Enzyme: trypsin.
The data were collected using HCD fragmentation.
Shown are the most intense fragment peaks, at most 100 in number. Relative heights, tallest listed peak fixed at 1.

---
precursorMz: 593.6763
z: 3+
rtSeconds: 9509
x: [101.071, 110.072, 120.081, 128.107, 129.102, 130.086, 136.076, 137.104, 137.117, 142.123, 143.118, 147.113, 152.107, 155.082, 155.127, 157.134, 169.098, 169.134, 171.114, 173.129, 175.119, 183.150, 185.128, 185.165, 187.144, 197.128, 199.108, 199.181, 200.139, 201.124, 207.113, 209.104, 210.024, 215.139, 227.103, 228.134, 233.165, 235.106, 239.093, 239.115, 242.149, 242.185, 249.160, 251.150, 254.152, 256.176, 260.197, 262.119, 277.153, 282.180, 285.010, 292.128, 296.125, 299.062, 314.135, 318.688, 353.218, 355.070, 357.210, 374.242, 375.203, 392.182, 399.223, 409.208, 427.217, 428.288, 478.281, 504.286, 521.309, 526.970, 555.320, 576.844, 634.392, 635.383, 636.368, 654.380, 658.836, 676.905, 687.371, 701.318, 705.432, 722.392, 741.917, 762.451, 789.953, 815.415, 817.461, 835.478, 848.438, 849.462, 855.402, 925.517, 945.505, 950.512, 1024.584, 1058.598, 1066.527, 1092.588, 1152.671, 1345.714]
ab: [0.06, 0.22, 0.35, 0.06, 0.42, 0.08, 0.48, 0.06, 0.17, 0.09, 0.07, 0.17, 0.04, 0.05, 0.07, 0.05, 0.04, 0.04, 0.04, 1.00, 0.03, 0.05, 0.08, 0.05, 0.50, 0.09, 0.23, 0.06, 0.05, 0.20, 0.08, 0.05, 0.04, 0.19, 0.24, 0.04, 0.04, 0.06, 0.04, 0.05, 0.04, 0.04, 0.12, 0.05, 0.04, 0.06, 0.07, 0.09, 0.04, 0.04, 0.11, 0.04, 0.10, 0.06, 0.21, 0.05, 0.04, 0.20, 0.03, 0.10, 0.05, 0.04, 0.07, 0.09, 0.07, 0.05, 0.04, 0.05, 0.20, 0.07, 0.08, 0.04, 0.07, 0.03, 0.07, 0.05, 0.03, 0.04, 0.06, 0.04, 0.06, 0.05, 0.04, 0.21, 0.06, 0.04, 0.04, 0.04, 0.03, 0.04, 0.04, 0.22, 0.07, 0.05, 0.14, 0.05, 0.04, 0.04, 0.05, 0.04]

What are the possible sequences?
SIPESIKVYGAIFNIK - 0.99

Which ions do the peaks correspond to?
147.11 (y1); 260.20 (y2); 374.24 (y3); 521.31 (y4); 634.39 (y5); 705.43 (y6); 353.22 (y6^2); 762.45 (y7); 925.52 (y8); 1024.58 (y9); 1152.67 (y10); 576.84 (y10^2); 676.91 (y12^2); 789.95 (y14^2); 526.97 (y14^3); 201.12 (b2); 427.22 (b4); 129.10 (y1-18); 130.09 (y1-17); 242.19 (y2-18); 357.21 (y3-17); 504.29 (y4-17); 409.21 (b4-18); 173.13 (a2); 399.22 (a4); 242.15 (internal GAI); 292.13 (internal YGA); 296.13 (internal PES-18); 314.14 (internal PES); 375.20 (internal IFN); 428.29 (internal SIKV); 654.38 (internal PESIKV); 120.08 (immonium F); 136.08 (immonium Y)